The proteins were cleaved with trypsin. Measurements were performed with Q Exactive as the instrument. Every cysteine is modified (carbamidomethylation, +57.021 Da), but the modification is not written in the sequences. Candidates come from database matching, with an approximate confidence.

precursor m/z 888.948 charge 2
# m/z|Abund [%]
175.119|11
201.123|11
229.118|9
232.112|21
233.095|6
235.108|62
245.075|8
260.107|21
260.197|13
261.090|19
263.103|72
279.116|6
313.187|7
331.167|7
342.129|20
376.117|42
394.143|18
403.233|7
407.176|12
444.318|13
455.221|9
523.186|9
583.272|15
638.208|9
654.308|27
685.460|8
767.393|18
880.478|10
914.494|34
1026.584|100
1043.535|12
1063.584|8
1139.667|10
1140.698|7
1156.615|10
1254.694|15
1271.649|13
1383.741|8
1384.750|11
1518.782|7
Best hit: CVM[+15.9949]VDLEPTVIDDVR (0.75)
Measured neutral mass: 1775.881 Da
Fragment assignments:
m/z 175.119: y1
m/z 914.494: y8
m/z 1043.535: y9
m/z 1156.615: y10
m/z 1271.649: y11
m/z 260.107: b2
m/z 232.112: a2